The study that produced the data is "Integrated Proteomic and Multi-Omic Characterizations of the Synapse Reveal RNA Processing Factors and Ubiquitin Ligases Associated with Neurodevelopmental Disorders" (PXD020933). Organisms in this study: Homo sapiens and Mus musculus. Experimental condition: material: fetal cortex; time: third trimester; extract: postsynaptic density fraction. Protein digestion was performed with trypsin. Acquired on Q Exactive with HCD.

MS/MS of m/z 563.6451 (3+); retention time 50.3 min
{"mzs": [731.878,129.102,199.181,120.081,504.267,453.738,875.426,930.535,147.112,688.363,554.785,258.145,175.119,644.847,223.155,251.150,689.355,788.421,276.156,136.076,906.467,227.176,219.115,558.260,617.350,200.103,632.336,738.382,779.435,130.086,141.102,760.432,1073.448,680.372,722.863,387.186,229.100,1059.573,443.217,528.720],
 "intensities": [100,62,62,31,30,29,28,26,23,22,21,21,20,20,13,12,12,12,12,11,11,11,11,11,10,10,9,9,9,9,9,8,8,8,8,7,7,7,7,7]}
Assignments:
| m/z | ion |
|---|---|
| 175.119 | y_1 |
| 632.336 | y_5 |
| 760.432 | y_6 |
| 930.535 | y_8 |
| 1059.573 | y_9 |
| 644.847 | y_12 2+ |
| 688.363 | y_13 2+ |
| 731.878 | y_14 2+ |
| 788.421 | y_15 2+ |
| 227.176 | b_2 |
| 199.181 | a_2 |
Candidate peptides:
* LLSSGTAEGLKVQTER	very strong
Molecular formula: C71H125N21O26; Calculated mass: 1687.9105 Da; Share of listed intensity explained: 40%; Bonds covered: 9 of 15; Protein match: IgLON family member 5 (IGLON5, A6NGN9); Residues: 256-271; Measured neutral mass: 1687.913 Da; Order not fixed by the main ion series: G5-A7, G9-L10, V12-E15